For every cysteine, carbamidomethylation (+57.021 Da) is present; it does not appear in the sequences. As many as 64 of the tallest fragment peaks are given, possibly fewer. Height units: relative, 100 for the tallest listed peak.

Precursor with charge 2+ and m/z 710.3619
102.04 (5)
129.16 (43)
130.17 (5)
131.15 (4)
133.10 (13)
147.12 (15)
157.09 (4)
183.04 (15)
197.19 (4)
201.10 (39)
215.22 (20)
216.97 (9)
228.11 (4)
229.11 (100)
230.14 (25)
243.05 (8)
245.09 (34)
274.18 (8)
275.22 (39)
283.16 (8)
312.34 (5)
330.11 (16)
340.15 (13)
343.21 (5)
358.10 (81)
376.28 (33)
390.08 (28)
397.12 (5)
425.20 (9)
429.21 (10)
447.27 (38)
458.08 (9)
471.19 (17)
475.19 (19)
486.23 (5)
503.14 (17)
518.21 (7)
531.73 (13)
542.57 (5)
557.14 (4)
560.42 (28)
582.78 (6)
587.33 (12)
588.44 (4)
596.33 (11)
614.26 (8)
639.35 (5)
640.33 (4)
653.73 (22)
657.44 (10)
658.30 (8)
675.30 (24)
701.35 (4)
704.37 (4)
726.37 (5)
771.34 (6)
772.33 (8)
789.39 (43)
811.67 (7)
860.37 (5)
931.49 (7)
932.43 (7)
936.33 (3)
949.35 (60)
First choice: LDELCNDIATKK
Certainty: 0.99
Modifications: only the fixed ones | Molecular formula: C59H102N16O22S | Calculated mass: 1418.7075 Da | Precursor error: +1.2 ppm | Intensity explained: 70% | Bonds covered: 11 of 11 | Neutral mass: 1418.709 Da | Order taken from the database: none
Peak identities: y1 +K 147.12 | y2 +K 275.22 | y3 +T 376.28 | y4 +A 447.27 | y5 +I 560.42 | y6 +D 675.30 | y7 +N 789.39 | y8 +C 949.35 | y8++ 475.19 | y9++ +L 531.73 | y10++ +E 596.33 | y11++ +D 653.73 | b2 +LD 229.11 | b3 +E 358.10 | b4 +L 471.19 | b7 +CND 860.37 | y1-H2O 129.16 | y4-H2O 429.21 | y6-H2O 657.44 | y7-H2O 771.34 | y7-NH3 772.33 | y8-H2O 931.49 | y8-NH3 932.43 | y10-H2O++ 587.33 | b3-H2O 340.15 | b5-NH3 614.26 | a2 201.10 | a3 330.11 | parent-H2O++ 701.35

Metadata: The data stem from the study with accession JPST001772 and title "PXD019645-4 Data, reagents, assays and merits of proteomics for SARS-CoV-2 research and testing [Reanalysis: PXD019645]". Cell lysates digested, fractionated, analysed by LC-MS/MS on an Orbitrap Fusion Lumos. Proteins were subjected to digestion with trypsin. Recorded on Orbitrap Fusion Lumos. Fragment tolerance: 0.5 m/z.